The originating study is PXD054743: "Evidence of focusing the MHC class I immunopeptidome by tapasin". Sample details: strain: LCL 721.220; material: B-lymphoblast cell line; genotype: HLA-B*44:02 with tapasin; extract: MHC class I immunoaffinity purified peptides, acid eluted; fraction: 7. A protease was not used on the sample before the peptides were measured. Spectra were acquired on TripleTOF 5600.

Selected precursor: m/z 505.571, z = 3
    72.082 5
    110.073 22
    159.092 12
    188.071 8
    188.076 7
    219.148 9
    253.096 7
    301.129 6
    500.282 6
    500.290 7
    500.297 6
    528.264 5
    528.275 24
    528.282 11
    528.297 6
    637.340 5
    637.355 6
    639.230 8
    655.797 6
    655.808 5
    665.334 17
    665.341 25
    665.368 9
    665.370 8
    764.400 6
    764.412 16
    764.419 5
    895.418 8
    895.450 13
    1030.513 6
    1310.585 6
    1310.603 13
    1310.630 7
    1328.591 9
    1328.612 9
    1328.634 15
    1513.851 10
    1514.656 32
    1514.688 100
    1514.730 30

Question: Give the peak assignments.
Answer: 528.275 = b4 | 665.334 = b5 +H | 764.400 = b6 +V | 895.450 = b7 +M | 1310.603 = b10 +YHD | 655.797 = b10^2 | 500.282 = a4 | 637.340 = a5 | 72.082 = immonium V | 110.073 = immonium H | 159.092 = immonium W

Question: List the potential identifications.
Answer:
1) REIEHVMYHDW (99%)